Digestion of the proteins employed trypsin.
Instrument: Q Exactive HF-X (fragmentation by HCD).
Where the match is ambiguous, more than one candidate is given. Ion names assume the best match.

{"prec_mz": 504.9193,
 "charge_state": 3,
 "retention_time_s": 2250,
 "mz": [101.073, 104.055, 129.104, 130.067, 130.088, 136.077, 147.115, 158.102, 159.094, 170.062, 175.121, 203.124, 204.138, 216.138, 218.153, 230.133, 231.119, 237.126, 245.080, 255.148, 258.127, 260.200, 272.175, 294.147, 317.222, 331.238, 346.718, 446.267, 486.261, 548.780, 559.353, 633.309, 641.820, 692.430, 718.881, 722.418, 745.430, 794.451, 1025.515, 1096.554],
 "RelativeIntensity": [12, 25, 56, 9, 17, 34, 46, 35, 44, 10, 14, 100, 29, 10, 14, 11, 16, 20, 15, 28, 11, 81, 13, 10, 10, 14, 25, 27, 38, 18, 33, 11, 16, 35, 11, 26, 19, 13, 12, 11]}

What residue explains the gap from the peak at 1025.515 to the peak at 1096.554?
The match is alanine (A): gap 71.039, residue mass 71.037.

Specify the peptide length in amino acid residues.
Length: 13 residues.

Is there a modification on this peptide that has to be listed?
The answer is no.

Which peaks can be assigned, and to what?
- 147.115: y1 +K
- 204.138: y2 +G
- 317.222: y3 +I
- 1025.515: y9
- 1096.554: y10 +A
- 548.780: y10++
- 641.820: y11++ +W
- 231.119: b2 +MV
- 129.104: y1-H2O
- 130.088: y1-NH3
- 633.309: y11-NH3++
- 203.124: a2
- 101.073: Imm-Q
- 104.055: Imm-M
- 159.094: Imm-W

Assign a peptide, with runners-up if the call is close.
{"MVWAEDQQHAIGK": "99%"}

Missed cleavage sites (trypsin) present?
It has none.

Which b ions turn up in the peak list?
b2.

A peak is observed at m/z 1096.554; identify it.
The peak at m/z 1096.554 is y10: the last 10 residues (AEDQQHAIGK), charge 1+.

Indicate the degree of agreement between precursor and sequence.
The deviation from the calculated m/z of 504.9136 is +11.2 ppm.